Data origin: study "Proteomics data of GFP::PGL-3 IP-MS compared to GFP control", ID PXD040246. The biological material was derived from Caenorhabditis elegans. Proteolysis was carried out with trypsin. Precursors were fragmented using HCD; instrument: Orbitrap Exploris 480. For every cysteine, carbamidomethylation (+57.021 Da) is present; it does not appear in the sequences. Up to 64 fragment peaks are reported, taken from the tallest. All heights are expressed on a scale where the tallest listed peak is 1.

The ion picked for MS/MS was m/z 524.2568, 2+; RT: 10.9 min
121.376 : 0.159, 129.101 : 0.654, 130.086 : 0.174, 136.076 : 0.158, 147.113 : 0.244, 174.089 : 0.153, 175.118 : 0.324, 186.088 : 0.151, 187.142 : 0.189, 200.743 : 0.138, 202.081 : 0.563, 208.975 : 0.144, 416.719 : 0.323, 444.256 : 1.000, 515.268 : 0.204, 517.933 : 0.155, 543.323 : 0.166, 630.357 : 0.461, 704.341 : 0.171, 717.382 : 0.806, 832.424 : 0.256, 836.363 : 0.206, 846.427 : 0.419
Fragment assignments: 175.12 -> y1 +R | 444.26 -> y4 +PAT | 543.32 -> y5 +V | 630.36 -> y6 +S | 717.38 -> y7 +S | 846.43 -> y8 +E | 202.08 -> b2 +SN | 174.09 -> a2
Proposed sequence: SNESSVPATR - confident, 99%
PTMs: none
Elemental formula: C41H70N14O18
Calculated mass: 1046.4993 Da
Bond coverage: 6 of 9
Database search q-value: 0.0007
Taxon: Caenorhabditis elegans
Neutral mass: 1046.499 Da